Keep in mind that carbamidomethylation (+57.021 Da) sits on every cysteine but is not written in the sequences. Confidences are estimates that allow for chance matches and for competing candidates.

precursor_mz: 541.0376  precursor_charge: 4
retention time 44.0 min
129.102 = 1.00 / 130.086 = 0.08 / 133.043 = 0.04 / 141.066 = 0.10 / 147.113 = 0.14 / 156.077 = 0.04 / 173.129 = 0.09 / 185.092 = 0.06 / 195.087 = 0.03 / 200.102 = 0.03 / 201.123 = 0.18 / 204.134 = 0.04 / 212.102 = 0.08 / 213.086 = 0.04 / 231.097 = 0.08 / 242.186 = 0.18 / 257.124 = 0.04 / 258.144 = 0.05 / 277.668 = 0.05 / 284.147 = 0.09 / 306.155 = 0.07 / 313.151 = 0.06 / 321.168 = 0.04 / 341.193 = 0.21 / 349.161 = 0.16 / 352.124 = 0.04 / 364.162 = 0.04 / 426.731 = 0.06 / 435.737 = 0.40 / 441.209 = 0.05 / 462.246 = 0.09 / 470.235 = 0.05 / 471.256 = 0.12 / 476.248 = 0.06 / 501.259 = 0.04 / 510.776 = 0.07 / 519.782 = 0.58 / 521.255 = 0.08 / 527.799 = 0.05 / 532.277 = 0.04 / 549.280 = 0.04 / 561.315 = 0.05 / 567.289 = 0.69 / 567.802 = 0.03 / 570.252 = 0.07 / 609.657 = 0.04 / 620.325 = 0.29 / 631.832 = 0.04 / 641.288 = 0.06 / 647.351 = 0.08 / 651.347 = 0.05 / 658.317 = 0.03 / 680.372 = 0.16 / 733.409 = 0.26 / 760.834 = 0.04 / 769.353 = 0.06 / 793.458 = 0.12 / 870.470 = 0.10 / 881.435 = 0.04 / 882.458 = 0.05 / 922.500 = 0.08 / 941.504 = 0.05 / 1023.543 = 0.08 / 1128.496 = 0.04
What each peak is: 129.102 -> y1-H2O, 130.086 -> y1-NH3, 147.113 -> y1, 204.134 -> y2, 242.186 -> b2, 277.668 -> b5²⁺, 284.147 -> y5²⁺, 313.151 -> internal-PSQ, 341.193 -> y3, 364.162 -> internal-PEH, 441.209 -> internal-PSQQ, 470.235 -> y4, 549.280 -> y5-H2O, 567.289 -> y5, 570.252 -> internal-PSQQE, 620.325 -> b11²⁺, 641.288 -> internal-PSQQEA, 680.372 -> y6, 793.458 -> y7, 882.458 -> b8, 922.500 -> y8, 1023.543 -> y9
Best candidate: LKPSQQEAQQTELLPEHGK (confidence 0.99)
Formula: C93H153N27O32
Monoisotopic mass: 2160.1175 Da
Precursor mass error: +1.8 ppm
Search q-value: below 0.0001
From protein: PHD and RING finger domain-containing protein 1-like (LOC113500189, A0A7E5W7U6)

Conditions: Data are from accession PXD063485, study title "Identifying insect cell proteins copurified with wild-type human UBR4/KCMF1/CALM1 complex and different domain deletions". Sample: Trichoplusia ni. Sample conditions: strain: High Five cells; material: purified recombinant human UBR4/KCMF1/CALM1 complex with copurified insect proteins; extract: HisTrap affinity and size-exclusion purification. The protease used was trypsin. For these measurements the instrument was Orbitrap Exploris 480 and fragmentation was done by HCD.